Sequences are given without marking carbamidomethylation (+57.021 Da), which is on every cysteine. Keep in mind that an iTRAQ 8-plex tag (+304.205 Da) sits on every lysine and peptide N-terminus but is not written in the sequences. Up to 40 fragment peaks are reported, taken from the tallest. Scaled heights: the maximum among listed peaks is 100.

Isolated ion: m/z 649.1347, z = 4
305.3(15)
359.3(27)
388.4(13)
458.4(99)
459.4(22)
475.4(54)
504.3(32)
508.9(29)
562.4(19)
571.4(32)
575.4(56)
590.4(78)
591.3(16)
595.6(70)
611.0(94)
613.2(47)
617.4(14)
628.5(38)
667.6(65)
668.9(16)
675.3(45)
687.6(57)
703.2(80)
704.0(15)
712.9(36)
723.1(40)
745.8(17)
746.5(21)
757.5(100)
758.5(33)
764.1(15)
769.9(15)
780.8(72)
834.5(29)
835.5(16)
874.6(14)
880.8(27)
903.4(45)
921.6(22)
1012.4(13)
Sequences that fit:
1) GIDPFSLDALAKEGIVALR, probability 0.99
Monoisotopic mass: 2592.5100 Da
Precursor mass error: -0.1 ppm
Share of listed intensity explained: 72%
Bonds covered: 14 of 18
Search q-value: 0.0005
Protein match: T-complex protein 1 subunit zeta (Cct6a, F7ELS2)
Location: 296-314
Neutral mass: 2592.510 Da
Ions assigned:
305.3(15) [?]
359.3(27) [y3]
388.4(13) [?]
458.4(99) [y4]
459.4(22) [y4 isotope]
475.4(54) [b2]
504.3(32) [?]
508.9(29) [?]
562.4(19) [a3]
571.4(32) [y5]
575.4(56) [?]
590.4(78) [b3]
591.3(16) [b3 isotope]
595.6(70) [y8++]
611.0(94) [b9++]
613.2(47) [?]
617.4(14) [?]
628.5(38) [y6]
667.6(65) [b10++]
668.9(16) [y16+++]
675.3(45) [?]
687.6(57) [y10++]
703.2(80) [b11++]
704.0(15) [?]
712.9(36) [?]
723.1(40) [y11++]
745.8(17) [?]
746.5(21) [?]
757.5(100) [y7]
758.5(33) [y7 isotope]
764.1(15) [?]
769.9(15) [?]
780.8(72) [y12++]
834.5(29) [b5]
835.5(16) [b5 isotope]
874.6(14) [?]
880.8(27) [y14++]
903.4(45) [?]
921.6(22) [b6]
1012.4(13) [b14++]

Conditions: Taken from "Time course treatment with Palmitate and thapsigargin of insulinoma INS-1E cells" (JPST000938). Taxonomy: Rattus rattus. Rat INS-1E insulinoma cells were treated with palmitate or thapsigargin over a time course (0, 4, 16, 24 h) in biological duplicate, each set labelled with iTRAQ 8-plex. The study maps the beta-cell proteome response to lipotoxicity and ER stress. Sample conditions: material: INS-1E insulinoma cells; strain: INS-1E. Proteins were proteolysed with trypsin. Fragmentation: CID; instrument: LTQ Orbitrap Velos. MS2 resolution: low (0.5 m/z tolerance).